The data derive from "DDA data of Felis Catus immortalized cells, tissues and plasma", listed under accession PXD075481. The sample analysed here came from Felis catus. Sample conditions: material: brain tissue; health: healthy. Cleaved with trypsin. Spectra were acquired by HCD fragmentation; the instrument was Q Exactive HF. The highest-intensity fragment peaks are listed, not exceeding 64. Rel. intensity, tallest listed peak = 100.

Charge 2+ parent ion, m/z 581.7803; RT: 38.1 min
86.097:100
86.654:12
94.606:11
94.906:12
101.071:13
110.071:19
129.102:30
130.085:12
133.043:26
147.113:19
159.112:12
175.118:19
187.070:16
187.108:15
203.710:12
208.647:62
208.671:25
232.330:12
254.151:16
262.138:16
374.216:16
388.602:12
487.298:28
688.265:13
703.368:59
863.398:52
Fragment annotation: 175.118 = y1, 374.216 = y3, 487.298 = y4, 703.368 = y6, 863.398 = y7, 187.070 = b2, 86.097 = immonium L/I, 101.071 = immonium Q, 133.043 = immonium C(cam)
Possible identities:
1) EGLC[Carbamidomethyl]SELQAR (0.99)
Chemical formula: C46H79N15O18S
Error: +1.1 ppm
Intensity explained: 51%
Backbone bonds with an ion: 6 of 9
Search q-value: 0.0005
Protein's organism: Felis catus
Order taken from the database: E1-G2, S5-E6, Q8-A9